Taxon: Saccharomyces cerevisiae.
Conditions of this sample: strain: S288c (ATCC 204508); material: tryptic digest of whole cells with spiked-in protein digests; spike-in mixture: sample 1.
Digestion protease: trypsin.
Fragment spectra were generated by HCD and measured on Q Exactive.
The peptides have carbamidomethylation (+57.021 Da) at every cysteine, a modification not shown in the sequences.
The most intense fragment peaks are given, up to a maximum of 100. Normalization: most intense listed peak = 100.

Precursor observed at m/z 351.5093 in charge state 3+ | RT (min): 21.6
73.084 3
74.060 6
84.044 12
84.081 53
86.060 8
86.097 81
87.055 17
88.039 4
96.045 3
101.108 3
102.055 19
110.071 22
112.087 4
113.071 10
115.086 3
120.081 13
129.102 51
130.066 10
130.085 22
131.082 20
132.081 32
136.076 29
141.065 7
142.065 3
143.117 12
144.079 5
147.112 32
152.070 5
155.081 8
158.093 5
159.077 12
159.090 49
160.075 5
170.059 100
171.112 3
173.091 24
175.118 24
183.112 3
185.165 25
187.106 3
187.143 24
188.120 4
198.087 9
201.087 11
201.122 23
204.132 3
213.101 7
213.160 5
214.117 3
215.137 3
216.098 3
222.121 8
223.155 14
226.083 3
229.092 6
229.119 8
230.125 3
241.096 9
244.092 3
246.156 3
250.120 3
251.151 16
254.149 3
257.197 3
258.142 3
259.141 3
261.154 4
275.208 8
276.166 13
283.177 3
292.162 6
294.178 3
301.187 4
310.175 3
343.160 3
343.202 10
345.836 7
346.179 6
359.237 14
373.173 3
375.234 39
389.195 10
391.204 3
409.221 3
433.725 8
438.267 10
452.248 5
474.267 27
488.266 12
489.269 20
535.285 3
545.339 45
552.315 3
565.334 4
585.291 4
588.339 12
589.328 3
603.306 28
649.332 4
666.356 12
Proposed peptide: WAENNYKK - 0.99
Intensity explained: 28%
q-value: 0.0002
Protein's organism: Saccharomyces cerevisiae
Interpreted peaks: y1 +K = 147.112, y1(2+) = 74.060, y2 +K = 275.208, y3 +Y = 438.267, y4 +N = 552.315, y5 +N = 666.356, y7(2+) +AE = 433.725, y1-H2O = 129.102, y1-NH3 = 130.085, y2-H2O = 257.197, y4-NH3 = 535.285, y5-NH3 = 649.332, y6-H2O(2+) = 389.195, a2 = 230.125, precursor-NH3(3+) = 345.836, imm. E-H2O = 84.044, imm. K-NH3 = 84.081, imm. N = 87.055, imm. K = 101.108, imm. E = 102.055, imm. Y = 136.076, imm. W = 159.090